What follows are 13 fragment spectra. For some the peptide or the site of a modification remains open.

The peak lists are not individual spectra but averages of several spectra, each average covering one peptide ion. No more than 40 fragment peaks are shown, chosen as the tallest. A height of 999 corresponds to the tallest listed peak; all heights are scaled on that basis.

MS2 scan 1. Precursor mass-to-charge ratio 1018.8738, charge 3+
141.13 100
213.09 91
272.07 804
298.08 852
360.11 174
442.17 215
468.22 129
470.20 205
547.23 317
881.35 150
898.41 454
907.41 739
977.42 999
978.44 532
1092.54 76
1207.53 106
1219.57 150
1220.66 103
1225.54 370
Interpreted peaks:
y5+: 547.23
y9+: 977.42
y11+: 1219.57
b5+: 442.17
b10+: 898.41
b13+: 1225.54
b10-NH3+: 881.35
b13-H2O+: 1207.53
a3+: 272.07
y9+ iso1: 978.44
y11+ iso1: 1220.66
Rank 1: GELAATAVNAPMVPAEILSELAPYVSLAEK
Conf.: low
Not ruled out: none

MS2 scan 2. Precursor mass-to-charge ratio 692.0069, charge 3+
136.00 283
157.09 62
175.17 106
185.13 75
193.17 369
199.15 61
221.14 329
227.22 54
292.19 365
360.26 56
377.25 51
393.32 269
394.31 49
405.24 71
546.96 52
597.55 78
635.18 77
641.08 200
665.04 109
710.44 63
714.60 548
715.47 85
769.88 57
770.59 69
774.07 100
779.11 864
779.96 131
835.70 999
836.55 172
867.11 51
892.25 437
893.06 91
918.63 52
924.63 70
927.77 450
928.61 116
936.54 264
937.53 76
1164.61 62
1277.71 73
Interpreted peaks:
y1+: 175.17
y3+: 393.32
y6+: 710.44
y8+: 936.54
y9++: 546.96
y10++: 597.55
y11++: 641.08
y12++: 714.60
y13++: 779.11
y14++: 835.70
y15++: 892.25
y16++: 927.77
b2+: 221.14
b3+: 292.19
b4+: 405.24
y1-H2O+: 157.09
y13-H2O++: 769.88
a2+: 193.17
a4+: 377.25
immonium Y: 136.00
y3+ iso1: 394.31
y8+ iso1: 937.53
Rank 1: GYALLEFSTRPEAMDAFR
Conf.: high
Not ruled out: none
Bond coverage: 12 of 17 | Order not shown by the fragments: G1-Y2, P11-E12, A13-D15, A16-F17

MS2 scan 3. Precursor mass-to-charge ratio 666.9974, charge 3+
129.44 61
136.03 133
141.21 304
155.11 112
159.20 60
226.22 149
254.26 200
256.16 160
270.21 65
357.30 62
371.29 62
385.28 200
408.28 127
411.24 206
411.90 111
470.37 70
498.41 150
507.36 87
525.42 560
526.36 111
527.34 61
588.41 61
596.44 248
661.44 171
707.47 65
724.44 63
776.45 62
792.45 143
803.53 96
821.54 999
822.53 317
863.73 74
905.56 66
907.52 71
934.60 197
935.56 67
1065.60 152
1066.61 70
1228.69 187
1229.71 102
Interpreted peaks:
y5+: 525.42
y6+: 596.44
y7+: 724.44
y8+: 821.54
y11+: 1228.69
y16++: 863.73
b2+: 159.20
y5-H2O+: 507.36
y7-NH3+: 707.47
y8-H2O+: 803.53
b2-H2O+: 141.21
b3-H2O+: 256.16
y9+ or b9+: 934.60
b10+ or y10+: 1065.60
parent-H2O+++: 661.44
immonium Y: 136.03
y5+ iso1: 526.36
y8+ iso1: 822.53
y11+ iso1: 1229.71
Rank 1: GTDPGVMIYMLPQAPGHSK
Conf.: high
Not ruled out: none
Bond coverage: 7 of 18 | Order not shown by the fragments: G1-T2, P4-I8, Y9-L11, P15-K19

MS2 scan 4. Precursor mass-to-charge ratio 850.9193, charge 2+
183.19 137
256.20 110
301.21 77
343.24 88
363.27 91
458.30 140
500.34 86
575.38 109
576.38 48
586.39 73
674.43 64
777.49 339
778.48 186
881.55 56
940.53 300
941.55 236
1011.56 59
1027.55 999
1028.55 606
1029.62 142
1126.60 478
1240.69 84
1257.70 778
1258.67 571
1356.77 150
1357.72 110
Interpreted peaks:
y7+: 777.49
y8+: 940.53
y9+: 1027.55
y10+: 1126.60
y11+: 1257.70
y12+: 1356.77
b6+: 575.38
b7+: 674.43
b10+: 1011.56
y5-NH3+: 586.39
y11-NH3+: 1240.69
b6+ iso1: 576.38
y7+ iso1: 778.48
y9+ iso1: 1028.55
y11+ iso1: 1258.67
y12+ iso1: 1357.72
Rank 1: GVSTVMVSYSSWNGVK
Conf.: fairly high
Not ruled out: none
Bond coverage: 7 of 15 | Order not shown by the fragments: G1-T4, S11-K16

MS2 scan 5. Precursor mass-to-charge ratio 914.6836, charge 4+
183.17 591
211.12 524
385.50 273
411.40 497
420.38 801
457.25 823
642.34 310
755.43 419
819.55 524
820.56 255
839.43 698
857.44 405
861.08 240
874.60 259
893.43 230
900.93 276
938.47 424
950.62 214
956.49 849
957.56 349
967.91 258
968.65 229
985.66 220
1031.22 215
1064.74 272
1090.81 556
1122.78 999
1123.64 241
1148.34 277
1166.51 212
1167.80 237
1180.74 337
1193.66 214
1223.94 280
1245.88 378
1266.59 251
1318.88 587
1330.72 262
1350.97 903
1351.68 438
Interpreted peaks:
y8+: 819.55
y9+: 950.62
y11+: 1193.66
y12+: 1330.72
y16++: 861.08
y18++: 967.91
y21++: 1122.78
y23++: 1245.88
y25++: 1350.97
y25+++: 900.93
b6+: 642.34
b8+: 857.44
b9+: 956.49
b11+: 1166.51
b14++: 755.43
b18++: 968.65
b8-H2O+: 839.43
b9-H2O+: 938.47
y8+ iso1: 820.56
b9+ iso1: 957.56
Rank 1: HGSM[+15.9949]VNQSVPLMDPIVTLFGSVHENMPQAGGSM[+15.9949]R
Conf.: fairly high
Not ruled out: none
Bond coverage: 12 of 33 | Order not shown by the fragments: H1-N6, Q7-S8, P10-L11, M12-D13, I15-V16, T17-L18, F19-V22, E24-N25, P27-R34

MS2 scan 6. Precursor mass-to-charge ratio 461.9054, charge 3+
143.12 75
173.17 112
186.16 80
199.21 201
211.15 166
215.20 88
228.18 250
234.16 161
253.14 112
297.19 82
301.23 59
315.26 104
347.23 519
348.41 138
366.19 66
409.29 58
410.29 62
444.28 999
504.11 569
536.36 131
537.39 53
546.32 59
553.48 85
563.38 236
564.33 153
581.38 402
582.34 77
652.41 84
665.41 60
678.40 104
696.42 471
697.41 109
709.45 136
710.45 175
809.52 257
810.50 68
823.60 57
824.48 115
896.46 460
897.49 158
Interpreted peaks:
y3+: 347.23
y4+: 444.28
y5+: 581.38
y6+: 696.42
y7+: 809.52
y8+: 896.46
y2-NH3+: 215.20
y5-H2O+: 563.38
y6-H2O+: 678.40
y10-H2O++: 553.48
y5+ iso1: 582.34
y6+ iso1: 697.41
y7+ iso1: 810.50
y8+ iso1: 897.49
Rank 1: FIVQSLDHPN[+0.9840]GR
Conf.: high
Not ruled out: none
Bond coverage: 6 of 11 | Order not shown by the fragments: F1-Q4, N10-R12

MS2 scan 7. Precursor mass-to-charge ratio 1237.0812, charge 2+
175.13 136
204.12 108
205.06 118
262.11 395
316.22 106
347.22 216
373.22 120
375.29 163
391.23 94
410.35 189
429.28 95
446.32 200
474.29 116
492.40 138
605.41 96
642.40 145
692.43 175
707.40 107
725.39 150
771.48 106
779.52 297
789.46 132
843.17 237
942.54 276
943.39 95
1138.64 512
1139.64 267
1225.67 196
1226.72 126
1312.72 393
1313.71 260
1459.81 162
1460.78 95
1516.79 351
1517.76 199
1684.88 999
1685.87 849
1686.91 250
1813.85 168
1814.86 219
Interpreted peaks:
y1+: 175.13
y3+: 391.23
y4+: 492.40
y5+: 605.41
y6+: 692.43
y7+: 779.52
y8+: 942.54
y10+: 1138.64
y11+: 1225.67
y12+: 1312.72
y13+: 1459.81
y14+: 1516.79
y16+: 1684.88
y16++: 843.17
y17+: 1813.85
b2+: 205.06
b3+: 262.11
b4+: 375.29
b5+: 474.29
b8+: 789.46
y3-H2O+: 373.22
b7-H2O+: 642.40
b8-H2O+: 771.48
a4+: 347.22
a5+: 446.32
y8+ iso1: 943.39
y10+ iso1: 1139.64
y11+ iso1: 1226.72
y12+ iso1: 1313.71
y13+ iso1: 1460.78
y14+ iso1: 1517.76
y16+ iso1: 1685.87
y17+ iso1: 1814.86
Rank 1: GM[+15.9949]GLVGEEPAGFSSPVYSSITESR
Conf.: high
Not ruled out: none
Bond coverage: 18 of 23 | Order not shown by the fragments: G1-M2, G6-E7, P9-A10, P15-V16, E22-S23

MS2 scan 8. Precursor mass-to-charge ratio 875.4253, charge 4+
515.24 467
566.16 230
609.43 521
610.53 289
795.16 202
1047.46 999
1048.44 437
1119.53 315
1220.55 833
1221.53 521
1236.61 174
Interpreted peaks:
y11+: 1047.46
b5+: 515.24
b12+: 1220.55
b11-H2O++: 566.16
b12+ iso1: 1221.53
Rank 1: KVEASM[+15.9949]ATTDVAPVAPAPVEDENLASAAAEESPSK
Conf.: low
Not ruled out: none

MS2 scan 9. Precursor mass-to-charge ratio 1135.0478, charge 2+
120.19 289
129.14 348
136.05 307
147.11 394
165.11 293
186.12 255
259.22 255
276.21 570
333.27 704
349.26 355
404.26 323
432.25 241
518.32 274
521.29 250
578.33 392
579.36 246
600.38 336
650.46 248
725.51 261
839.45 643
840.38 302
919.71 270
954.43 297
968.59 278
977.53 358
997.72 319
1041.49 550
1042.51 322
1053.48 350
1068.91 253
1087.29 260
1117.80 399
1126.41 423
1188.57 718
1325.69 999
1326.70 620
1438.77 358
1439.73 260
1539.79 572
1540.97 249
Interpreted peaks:
y1+: 147.11
y3+: 349.26
y5+: 521.29
y6+: 578.33
y7+: 725.51
y8+: 839.45
y9+: 954.43
y10+: 1041.49
y11+: 1188.57
y12+: 1325.69
y13+: 1438.77
y14+: 1539.79
y17++: 919.71
y19++: 997.72
b2+: 276.21
b3+: 333.27
b4+: 432.25
y1-H2O+: 129.14
b2-NH3+: 259.22
b6-NH3+: 600.38
a4+: 404.26
parent-H2O++: 1126.41
y8+ iso1: 840.38
y10+ iso1: 1042.51
y12+ iso1: 1326.70
y13+ iso1: 1439.73
y14+ iso1: 1540.97
Rank 1: FQGVANLTLHFSDNFGGDTTK
Conf.: high
Not ruled out: none
Bond coverage: 15 of 20 | Order not shown by the fragments: F1-Q2, A5-L7, G17-D18

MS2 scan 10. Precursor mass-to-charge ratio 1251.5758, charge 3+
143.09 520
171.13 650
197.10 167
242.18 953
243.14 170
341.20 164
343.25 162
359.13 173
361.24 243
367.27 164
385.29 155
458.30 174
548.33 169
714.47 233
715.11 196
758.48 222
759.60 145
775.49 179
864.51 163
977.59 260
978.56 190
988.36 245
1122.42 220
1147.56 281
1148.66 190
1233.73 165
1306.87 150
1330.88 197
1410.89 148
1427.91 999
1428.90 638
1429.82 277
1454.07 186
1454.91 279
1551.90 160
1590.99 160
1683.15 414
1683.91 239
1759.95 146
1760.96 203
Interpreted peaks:
y7+: 864.51
y8+: 977.59
y14++: 775.49
y16+: 1759.95
y25++: 1410.89
y26++: 1454.07
y30++: 1683.15
y30+++: 1122.42
b2+: 171.13
b3+: 242.18
a2+: 143.09
a4+: 361.24
a5+: 458.30
y3-H2O+ or y6-H2O++: 359.13
b18-H2O++ or y18-H2O++: 988.36
y10+ or b11+: 1147.56
y8+ iso1: 978.56
Rank 1: GIAFPTC[+57.0215]VSVN[+0.9840]DTVC[+57.0215]HFSPLATDDAVLEENDMVK
Conf.: fairly high
Not ruled out: none
Bond coverage: 9 of 33 | Order not shown by the fragments: G1-I2, P5-V8, V10-S18, P19-L20, A21-V26, E28-K34

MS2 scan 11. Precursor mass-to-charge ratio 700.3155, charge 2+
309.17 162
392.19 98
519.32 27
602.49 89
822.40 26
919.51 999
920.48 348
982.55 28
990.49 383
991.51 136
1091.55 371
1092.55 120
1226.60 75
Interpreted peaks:
y6+: 822.40
y7+: 919.51
y8+: 990.49
y9+: 1091.55
b4+: 309.17
b5-H2O+: 392.19
b10-NH3+: 982.55
y7+ iso1: 920.48
y8+ iso1: 991.51
y9+ iso1: 1092.55
Rank 1: GGGHTAPEYEPER
Conf.: fairly high
Not ruled out: none
Bond coverage: 4 of 12 | Order not shown by the fragments: G1-H4, E8-R13

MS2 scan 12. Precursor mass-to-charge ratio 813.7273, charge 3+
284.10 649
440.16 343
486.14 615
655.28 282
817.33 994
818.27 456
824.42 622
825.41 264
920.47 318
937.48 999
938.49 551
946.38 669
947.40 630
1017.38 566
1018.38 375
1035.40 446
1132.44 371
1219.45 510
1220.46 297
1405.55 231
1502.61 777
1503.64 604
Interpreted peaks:
y7+: 817.33
y8+: 946.38
y9+: 1017.38
y10+: 1132.44
y11+: 1219.45
y13+: 1405.55
y14+: 1502.61
b8+: 824.42
b9+: 937.48
y7+ iso1: 818.27
b8+ iso1: 825.41
b9+ iso1: 938.49
y9+ iso1: 1018.38
y11+ iso1: 1220.46
y14+ iso1: 1503.64
Rank 1: GKAPITQQLPGESDAEYADFSSK
Conf.: fairly high
Not ruled out: none
Bond coverage: 8 of 22 | Order not shown by the fragments: G1-Q8, G11-E12, Y17-K23

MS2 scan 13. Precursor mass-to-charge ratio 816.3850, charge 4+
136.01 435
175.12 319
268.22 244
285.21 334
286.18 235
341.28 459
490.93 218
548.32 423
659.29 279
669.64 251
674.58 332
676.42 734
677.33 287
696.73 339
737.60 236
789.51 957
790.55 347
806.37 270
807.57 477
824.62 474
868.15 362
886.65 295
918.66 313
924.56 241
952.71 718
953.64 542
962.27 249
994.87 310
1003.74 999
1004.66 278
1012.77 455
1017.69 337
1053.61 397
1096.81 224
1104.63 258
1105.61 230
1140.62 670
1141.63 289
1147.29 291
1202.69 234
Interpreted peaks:
y1+: 175.12
y4+: 548.32
y5+: 676.42
y6+: 789.51
y7+: 952.71
y8+: 1053.61
y9+: 1140.62
b2+: 285.21
b9++: 490.93
b16++: 824.62
b17++: 868.15
b18++: 918.66
b19++: 962.27
b20++: 1012.77
b22+++: 737.60
y5-NH3+: 659.29
b2-NH3+: 268.22
b7-H2O+: 806.37
b11-H2O+: 1104.63
b20-H2O++: 1003.74
b22-H2O++: 1096.81
b23-H2O++: 1147.29
immonium Y: 136.01
y5+ iso1: 677.33
y6+ iso1: 790.55
y7+ iso1: 953.64
y9+ iso1: 1141.63
Rank 1: HFDYSSSVGAANRPSASTSTVSTYLQNMQR
Conf.: high
Not ruled out: none
Bond coverage: 14 of 29 | Order not shown by the fragments: H1-F2, D3-G9, A10-A16, N27-Q29

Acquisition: Origin (species): Zea mays. The method of fragmentation was HCD. The fragment scans are low resolution (about ±0.5 m/z).